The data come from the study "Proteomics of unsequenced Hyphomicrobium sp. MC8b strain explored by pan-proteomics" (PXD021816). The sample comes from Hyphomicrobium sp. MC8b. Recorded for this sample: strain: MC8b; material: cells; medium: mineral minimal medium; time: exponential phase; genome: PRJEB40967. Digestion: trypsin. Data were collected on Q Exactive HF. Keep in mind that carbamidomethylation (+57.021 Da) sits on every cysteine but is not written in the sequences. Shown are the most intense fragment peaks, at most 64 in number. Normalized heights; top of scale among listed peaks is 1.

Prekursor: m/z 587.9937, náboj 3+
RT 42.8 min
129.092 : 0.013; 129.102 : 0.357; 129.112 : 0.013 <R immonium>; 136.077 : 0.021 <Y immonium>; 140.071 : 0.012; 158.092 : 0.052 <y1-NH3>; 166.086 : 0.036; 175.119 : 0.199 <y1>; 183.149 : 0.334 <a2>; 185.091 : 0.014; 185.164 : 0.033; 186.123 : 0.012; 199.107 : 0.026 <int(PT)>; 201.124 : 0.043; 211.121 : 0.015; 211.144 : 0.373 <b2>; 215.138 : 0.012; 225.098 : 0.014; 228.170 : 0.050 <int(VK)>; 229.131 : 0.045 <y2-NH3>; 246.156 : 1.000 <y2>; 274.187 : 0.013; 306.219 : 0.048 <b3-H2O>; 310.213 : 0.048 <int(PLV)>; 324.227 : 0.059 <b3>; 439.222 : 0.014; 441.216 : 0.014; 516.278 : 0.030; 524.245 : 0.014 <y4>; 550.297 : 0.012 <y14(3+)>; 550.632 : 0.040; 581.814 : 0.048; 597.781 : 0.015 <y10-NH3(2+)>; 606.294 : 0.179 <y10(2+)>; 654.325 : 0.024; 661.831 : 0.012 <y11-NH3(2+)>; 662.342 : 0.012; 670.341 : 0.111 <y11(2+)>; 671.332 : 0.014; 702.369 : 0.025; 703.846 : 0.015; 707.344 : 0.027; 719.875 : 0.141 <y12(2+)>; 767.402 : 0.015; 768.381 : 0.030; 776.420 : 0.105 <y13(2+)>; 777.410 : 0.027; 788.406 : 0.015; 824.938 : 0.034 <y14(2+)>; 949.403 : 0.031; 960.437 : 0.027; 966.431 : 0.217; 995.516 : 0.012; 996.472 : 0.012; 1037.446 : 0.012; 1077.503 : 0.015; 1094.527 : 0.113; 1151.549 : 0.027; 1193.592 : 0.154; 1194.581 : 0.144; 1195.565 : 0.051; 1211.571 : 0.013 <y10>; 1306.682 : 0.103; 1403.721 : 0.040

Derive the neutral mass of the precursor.
1760.959 Da, found by subtracting 1.00728 from the m/z and multiplying the difference by 3.

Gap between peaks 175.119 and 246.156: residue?
A gap of 71.037 fits alanine (A), residue mass 71.037.

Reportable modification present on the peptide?
No reportable modification.

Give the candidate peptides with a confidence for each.
LPLVKPTGFREYDAR, 0.99